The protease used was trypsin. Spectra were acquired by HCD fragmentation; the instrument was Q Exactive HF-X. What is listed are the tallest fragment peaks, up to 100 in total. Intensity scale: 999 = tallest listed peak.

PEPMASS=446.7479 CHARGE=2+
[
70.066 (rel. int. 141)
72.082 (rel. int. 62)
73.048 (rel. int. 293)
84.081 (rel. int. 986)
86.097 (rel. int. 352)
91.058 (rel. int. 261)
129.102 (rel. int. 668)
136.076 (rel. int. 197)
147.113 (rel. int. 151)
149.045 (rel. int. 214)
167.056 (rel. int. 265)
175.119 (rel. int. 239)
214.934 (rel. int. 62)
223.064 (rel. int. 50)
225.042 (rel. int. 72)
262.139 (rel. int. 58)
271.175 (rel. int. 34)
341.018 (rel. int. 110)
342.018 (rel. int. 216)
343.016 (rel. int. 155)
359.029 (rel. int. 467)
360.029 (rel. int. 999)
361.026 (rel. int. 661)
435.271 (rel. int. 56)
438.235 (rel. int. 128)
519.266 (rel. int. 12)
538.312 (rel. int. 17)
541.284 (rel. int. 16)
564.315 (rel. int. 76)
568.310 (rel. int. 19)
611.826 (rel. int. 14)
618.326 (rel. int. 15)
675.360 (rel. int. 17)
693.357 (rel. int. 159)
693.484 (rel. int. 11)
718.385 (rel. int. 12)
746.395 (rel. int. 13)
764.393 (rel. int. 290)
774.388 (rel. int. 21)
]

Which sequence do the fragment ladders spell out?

For precursor m/z 446.7479 and charge 2+: neutral mass 891.481 Da.

y ions, from the C-terminus, starting at water plus a proton (19.018):
y1 175.119: +156.101 = R
y3 435.271: +260.152 = maybe F + L/I; order not shown
y4 564.315: +129.044 = E
y5 693.357: +129.042 = E
y6 764.393: +71.036 = A
End of the y ladder to MH+: 128.10 = K

Together the steps give KAEE(260.152 Da)R, with each open stretch written as its mass.

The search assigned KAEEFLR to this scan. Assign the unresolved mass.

FL weighs 260.152, for the gap of 260.152.
Whole peptide: calculated 891.481 Da, measured 891.481.

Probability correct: 0.99
Peak identities: 84.081 immonium K-NH3, 86.097 immonium L/I, 764.393 y6, 175.119 y1, 693.357 y5, 438.235 prec-NH3(2+), 564.315 y4, 435.271 y3, 271.175 y2-NH3, 718.385 b6